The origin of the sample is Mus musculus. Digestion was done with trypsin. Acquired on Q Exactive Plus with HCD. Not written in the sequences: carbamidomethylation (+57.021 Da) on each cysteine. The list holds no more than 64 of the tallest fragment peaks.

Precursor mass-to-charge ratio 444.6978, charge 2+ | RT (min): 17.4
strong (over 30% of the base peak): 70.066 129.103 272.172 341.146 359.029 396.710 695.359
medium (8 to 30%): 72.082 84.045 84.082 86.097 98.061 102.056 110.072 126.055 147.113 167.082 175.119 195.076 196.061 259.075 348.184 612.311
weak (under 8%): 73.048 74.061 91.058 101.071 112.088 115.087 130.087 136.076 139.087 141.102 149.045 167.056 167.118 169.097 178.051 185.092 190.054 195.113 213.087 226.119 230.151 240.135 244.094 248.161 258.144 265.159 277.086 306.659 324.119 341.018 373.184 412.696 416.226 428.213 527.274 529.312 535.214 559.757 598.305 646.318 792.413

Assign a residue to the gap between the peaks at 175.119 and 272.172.
The observed gap, 97.053, agrees with the residue mass of proline (P), 97.053.

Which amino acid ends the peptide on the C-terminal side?
R (arginine).

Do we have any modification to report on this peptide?
Yes, the peptide has oxidation on M2.

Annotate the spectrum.
70.066 (P immonium); 84.045 (E-H2O immonium); 101.071 (Q immonium); 102.056 (a1+); 112.088 (R-NH3 immonium); 175.119 (y1+); 213.087 (b2-CH4SO+); 259.075 (b2-H2O+); 272.172 (y2+); 277.086 (b2+); 306.659 (y5++); 341.146 (int. PQD); 412.696 (p-CH4SO++); 612.311 (y5+)

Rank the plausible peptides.
EM[Oxidation]PQDPR, 0.85

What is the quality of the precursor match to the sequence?
Computed m/z 444.6976, giving +0.4 ppm error.

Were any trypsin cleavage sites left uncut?
None were missed.

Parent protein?
Small glutamine-rich tetratricopeptide repeat-containing protein alpha (Sgta, Q8BJU0), residues 71 to 77.

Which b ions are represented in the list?
b2.